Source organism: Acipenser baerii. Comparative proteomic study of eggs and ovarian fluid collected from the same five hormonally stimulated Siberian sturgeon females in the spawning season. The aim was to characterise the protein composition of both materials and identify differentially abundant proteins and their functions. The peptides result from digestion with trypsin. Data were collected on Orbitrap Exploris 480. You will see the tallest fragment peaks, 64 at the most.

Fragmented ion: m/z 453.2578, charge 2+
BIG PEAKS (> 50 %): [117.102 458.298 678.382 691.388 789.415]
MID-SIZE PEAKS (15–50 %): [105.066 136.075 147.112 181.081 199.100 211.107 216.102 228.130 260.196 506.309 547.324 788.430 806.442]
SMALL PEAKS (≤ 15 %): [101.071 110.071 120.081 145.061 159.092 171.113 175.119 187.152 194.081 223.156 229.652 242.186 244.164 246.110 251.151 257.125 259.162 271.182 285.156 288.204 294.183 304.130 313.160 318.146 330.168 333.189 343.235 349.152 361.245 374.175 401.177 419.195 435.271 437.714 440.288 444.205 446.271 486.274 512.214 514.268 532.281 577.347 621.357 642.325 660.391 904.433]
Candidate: VQGYPTIK, 0.99
Formula: C42H68N10O12
Precursor error: -0.9 ppm
Matched intensity: 52%
Cleavages seen: 7 of 7
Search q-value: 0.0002
Protein: Protein disulfide-isomerase (EOD39_0113, A0A444UQJ4)
Precursor neutral mass: 904.501 Da
Order not fixed by the main ion series: none
Peaks accounted for: 101.071 [imm Q], 136.075 [imm Y], 147.112 [y1], 211.107 [b2-NH3], 228.130 [b2], 229.652 [y4²⁺], 242.186 [y2-H2O], 260.196 [y2], 285.156 [b3], 318.146 [internal GYP], 343.235 [y3-H2O], 349.152 [internal QGY], 361.245 [y3], 419.195 [internal GYPT], 440.288 [y4-H2O], 458.298 [y4], 621.357 [y5], 678.382 [y6], 788.430 [y7-H2O], 789.415 [y7-NH3], 806.442 [y7]
Further peaks fit a co-eluting peptide: SQNAAFIR (2+), giving 175.119 [y1], 288.204 [y2], 401.177 [b4], 435.271 [y3], 506.309 [y4], 577.347 [y5], 691.388 [y6]